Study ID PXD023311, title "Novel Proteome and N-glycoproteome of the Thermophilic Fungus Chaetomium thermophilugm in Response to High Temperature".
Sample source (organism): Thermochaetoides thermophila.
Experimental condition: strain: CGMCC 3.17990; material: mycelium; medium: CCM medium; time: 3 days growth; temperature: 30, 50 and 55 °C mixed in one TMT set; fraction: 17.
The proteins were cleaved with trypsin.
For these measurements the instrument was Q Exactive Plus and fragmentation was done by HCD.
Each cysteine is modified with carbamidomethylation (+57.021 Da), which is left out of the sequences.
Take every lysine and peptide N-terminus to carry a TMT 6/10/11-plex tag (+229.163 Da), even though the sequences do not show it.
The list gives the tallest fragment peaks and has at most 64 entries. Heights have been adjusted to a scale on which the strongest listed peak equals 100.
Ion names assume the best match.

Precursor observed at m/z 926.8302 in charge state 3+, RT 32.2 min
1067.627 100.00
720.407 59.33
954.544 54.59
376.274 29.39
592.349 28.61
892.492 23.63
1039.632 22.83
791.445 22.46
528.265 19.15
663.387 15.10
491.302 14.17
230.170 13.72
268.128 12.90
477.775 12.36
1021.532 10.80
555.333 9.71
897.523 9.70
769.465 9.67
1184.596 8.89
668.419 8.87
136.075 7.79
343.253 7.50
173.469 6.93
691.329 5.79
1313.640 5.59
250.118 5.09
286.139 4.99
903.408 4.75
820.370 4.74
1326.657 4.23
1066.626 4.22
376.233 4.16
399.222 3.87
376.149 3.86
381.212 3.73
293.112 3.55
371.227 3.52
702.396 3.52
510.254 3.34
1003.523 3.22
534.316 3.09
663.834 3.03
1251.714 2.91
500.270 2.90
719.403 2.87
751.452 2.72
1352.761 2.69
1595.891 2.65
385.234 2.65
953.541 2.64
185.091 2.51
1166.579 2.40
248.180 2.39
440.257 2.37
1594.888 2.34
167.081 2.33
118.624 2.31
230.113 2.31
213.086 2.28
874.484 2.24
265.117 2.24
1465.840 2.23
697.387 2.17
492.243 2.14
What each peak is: 136.08 = imm Y; 167.08 = internal PS-H2O; 185.09 = internal PS; 213.09 = internal PD; 230.11 = internal TQ; 230.17 = cleaved tag; 265.12 = internal EY-CO; 268.13 = internal PST-H2O; 286.14 = internal PST; 293.11 = internal EY; 343.25 = b1; 376.27 = y1; 399.22 = internal IPST; 491.30 = y2; 528.27 = internal PSTLE; 555.33 = b3; 592.35 = y3; 663.39 = y4; 668.42 = b4; 691.33 = internal PSTLEY; 702.40 = y5-H2O; 720.41 = y5; 751.45 = b5-H2O; 769.47 = b5; 791.45 = y6; 874.48 = y7-H2O; 892.49 = y7; 897.52 = b6; 954.54 = b7; 1003.52 = y8-H2O; 1021.53 = y8; 1039.63 = a8; 1067.63 = b8; 1166.58 = y9-H2O; 1184.60 = y9; 1251.71 = b10; 1313.64 = y10; 1352.76 = b11; 1465.84 = b12; 1594.89 = b13; 1595.89 = b13 isotope
What it could be:
- LPDLTQGIPSTLEYETAGATDK	secure, 99%
Modified residues: only the fixed ones
Chemical formula: C117[13C]8H202N26[15N]2O42
Calculated monoisotopic mass: 2777.4741 Da
Mass error: -1.9 ppm
Backbone bonds with an ion: 19 of 21
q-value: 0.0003